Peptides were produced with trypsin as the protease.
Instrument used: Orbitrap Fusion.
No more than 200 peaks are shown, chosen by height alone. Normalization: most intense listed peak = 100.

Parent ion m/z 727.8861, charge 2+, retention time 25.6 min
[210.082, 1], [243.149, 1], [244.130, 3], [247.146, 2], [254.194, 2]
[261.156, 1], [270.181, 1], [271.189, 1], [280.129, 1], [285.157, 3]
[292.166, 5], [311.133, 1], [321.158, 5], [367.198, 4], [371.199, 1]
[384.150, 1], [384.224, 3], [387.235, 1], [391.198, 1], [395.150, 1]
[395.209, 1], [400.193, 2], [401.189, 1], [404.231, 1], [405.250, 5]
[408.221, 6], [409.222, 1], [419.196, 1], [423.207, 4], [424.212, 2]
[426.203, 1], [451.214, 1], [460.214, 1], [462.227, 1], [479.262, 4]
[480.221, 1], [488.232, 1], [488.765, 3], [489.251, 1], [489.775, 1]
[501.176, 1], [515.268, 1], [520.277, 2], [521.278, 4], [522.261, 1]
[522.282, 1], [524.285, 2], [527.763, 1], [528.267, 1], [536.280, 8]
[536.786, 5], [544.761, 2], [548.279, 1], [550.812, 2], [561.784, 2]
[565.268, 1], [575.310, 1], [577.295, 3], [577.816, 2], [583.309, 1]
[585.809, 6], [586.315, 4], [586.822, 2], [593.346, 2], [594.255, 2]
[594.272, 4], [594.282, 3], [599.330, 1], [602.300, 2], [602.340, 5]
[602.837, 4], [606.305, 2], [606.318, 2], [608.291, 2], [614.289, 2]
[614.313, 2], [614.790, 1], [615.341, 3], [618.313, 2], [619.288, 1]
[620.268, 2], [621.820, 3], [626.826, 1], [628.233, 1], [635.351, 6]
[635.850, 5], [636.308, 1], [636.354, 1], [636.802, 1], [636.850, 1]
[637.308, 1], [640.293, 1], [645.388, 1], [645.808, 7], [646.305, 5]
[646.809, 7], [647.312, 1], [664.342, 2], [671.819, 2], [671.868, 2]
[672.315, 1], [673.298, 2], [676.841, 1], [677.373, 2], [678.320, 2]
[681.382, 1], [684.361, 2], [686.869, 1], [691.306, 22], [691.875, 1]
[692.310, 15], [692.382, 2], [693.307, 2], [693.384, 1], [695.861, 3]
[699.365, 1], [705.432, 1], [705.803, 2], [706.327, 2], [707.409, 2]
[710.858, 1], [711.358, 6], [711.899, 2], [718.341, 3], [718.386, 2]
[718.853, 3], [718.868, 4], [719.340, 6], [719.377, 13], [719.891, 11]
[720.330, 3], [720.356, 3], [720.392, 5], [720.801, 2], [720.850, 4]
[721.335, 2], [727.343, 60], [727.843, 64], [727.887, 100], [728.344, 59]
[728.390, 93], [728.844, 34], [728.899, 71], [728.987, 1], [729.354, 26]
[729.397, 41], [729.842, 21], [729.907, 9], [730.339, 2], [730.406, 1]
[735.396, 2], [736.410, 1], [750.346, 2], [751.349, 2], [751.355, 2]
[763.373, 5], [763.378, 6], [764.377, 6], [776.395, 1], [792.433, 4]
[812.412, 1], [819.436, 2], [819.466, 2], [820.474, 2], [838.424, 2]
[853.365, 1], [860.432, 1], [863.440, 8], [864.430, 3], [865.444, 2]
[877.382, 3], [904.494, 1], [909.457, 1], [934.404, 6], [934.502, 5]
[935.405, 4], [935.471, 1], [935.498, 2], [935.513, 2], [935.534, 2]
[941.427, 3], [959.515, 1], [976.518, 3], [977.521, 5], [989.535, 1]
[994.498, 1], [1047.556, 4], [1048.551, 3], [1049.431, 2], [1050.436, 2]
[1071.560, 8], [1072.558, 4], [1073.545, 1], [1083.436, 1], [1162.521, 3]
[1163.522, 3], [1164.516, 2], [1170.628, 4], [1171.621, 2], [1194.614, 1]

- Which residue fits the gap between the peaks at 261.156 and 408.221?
  Difference 147.065, in line with phenylalanine (F) (residue mass 147.068).

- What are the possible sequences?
  NAVVHDNIIAFNK, 99%

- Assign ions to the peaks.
    261.156 y2
  408.221 y3
  479.262 y4
  705.432 y6
  819.466 y7
  934.502 y8
  1071.560 y9
  536.280 y9^2
  1170.628 y10
  585.809 y10^2
  635.351 y11^2
  285.157 b3
  384.224 b4
  521.278 b5
  636.308 b6
  750.346 b7
  863.440 b8
  976.518 b9
  488.765 b9^2
  1047.556 b10
  524.285 b10^2
  1194.614 b11
  244.130 y2-17
  391.198 y3-17
  462.227 y4-17
  575.310 y5-17
  527.763 y9-17^2
  577.295 y10-17^2
  626.826 y11-17^2
  367.198 b4-17
  619.288 b6-17
  515.268 b10-18^2
  719.377 precursor-17^2
  727.887 precursor^2
  270.181 int AVV
  480.221 int HDNI
  409.222 y3 13C
  522.282 b5 13C
  528.267 y9-17^2 13C
  536.786 y9^2 13C
  586.315 y10^2 13C
  586.822 y10^2 13C2
  635.850 y11^2 13C
  636.354 y11^2 13C2
  636.850 y11^2 13C3
  728.390 precursor^2 13C
  935.498 y8 13C
  1048.551 b10 13C
  1072.558 y9 13C
  1171.621 y10 13C

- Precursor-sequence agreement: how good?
  Calc. m/z 727.8912, error -6.9 ppm.